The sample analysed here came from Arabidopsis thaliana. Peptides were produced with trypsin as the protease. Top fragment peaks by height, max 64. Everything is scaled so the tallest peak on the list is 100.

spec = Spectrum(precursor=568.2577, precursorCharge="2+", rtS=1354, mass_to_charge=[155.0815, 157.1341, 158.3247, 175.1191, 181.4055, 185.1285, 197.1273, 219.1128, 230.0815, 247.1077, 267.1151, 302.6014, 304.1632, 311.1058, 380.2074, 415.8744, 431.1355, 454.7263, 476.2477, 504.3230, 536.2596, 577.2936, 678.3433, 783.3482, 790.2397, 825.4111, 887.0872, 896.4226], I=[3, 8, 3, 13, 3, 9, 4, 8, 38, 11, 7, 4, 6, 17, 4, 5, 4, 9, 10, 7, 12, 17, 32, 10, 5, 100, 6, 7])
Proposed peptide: YM[Oxidation]FTTTAER 0.99
Modifications: oxidation on M2 | Mass error: -0.6 ppm | Matched intensity: 60% | Cleavages seen: 6 of 8 | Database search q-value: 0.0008 | Neutral mass: 1134.501 Da | Peptide ends: one end was not made by the enzyme
Peaks accounted for: y7+ (825.4111) | y6+ (678.3433) | y5+ (577.2936) | b2+ (311.1058) | y1+ (175.1191) | p-CH4SO++ (536.2596) | b2-CH4SO+ (247.1077) | y4+ (476.2477) | y2+ (304.1632)